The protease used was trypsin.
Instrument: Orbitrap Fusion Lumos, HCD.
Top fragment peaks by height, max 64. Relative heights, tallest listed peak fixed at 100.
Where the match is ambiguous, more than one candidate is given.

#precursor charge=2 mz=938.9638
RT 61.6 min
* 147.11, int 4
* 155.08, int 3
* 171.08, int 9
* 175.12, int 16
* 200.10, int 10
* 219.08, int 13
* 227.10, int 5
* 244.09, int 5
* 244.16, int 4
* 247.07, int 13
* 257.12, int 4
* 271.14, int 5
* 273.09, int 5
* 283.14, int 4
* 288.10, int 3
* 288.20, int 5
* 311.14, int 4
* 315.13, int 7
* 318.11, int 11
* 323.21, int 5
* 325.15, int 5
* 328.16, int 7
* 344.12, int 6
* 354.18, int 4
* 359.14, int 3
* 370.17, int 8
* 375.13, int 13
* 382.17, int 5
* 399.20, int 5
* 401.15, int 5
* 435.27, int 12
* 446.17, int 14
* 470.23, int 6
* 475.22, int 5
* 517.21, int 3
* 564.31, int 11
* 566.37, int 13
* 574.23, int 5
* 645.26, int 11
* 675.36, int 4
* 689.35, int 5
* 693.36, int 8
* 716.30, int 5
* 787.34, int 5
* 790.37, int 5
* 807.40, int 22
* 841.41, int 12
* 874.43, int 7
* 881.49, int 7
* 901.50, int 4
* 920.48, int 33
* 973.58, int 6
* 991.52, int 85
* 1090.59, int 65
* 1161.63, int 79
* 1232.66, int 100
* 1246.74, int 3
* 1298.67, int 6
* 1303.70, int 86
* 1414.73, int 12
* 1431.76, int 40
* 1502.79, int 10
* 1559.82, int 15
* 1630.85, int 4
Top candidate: DMAGAQAAAVALNEEFLR [99%]
Chemical formula: C80H129N23O27S
Theoretical neutral mass: 1875.9149 Da
Precursor mass error: -1.0 ppm
Matched intensity: 81%
Order not fixed by the main ion series: D1-M2
Explained peaks:
* 147.11, int 4 <?>
* 155.08, int 3 <?>
* 171.08, int 9 <?>
* 175.12, int 16 <y1>
* 200.10, int 10 <AQ internal>
* 219.08, int 13 <a2>
* 227.10, int 5 <?>
* 244.09, int 5 <NE internal>
* 244.16, int 4 <?>
* 247.07, int 13 <b2>
* 257.12, int 4 <GAQ internal>
* 271.14, int 5 <AQA internal>
* 273.09, int 5 <?>
* 283.14, int 4 <?>
* 288.10, int 3 <?>
* 288.20, int 5 <y2>
* 311.14, int 4 <?>
* 315.13, int 7 <?>
* 318.11, int 11 <b3>
* 323.21, int 5 <?>
* 325.15, int 5 <?>
* 328.16, int 7 <AGAQ internal>
* 344.12, int 6 <?>
* 354.18, int 4 <?>
* 359.14, int 3 <?>
* 370.17, int 8 <?>
* 375.13, int 13 <b4>
* 382.17, int 5 <?>
* 399.20, int 5 <?>
* 401.15, int 5 <?>
* 435.27, int 12 <y3>
* 446.17, int 14 <b5>
* 470.23, int 6 <?>
* 475.22, int 5 <?>
* 517.21, int 3 <?>
* 564.31, int 11 <y4>
* 566.37, int 13 <?>
* 574.23, int 5 <b6>
* 645.26, int 11 <b7>
* 675.36, int 4 <?>
* 689.35, int 5 <?>
* 693.36, int 8 <y5>
* 716.30, int 5 <b8>
* 787.34, int 5 <b9>
* 790.37, int 5 <y6-NH3>
* 807.40, int 22 <y6>
* 841.41, int 12 <?>
* 874.43, int 7 <?>
* 881.49, int 7 <?>
* 901.50, int 4 <?>
* 920.48, int 33 <y7>
* 973.58, int 6 <?>
* 991.52, int 85 <y8>
* 1090.59, int 65 <y9>
* 1161.63, int 79 <y10>
* 1232.66, int 100 <y11>
* 1246.74, int 3 <?>
* 1298.67, int 6 <?>
* 1303.70, int 86 <y12>
* 1414.73, int 12 <y13-NH3>
* 1431.76, int 40 <y13>
* 1502.79, int 10 <y14>
* 1559.82, int 15 <y15>
* 1630.85, int 4 <y16>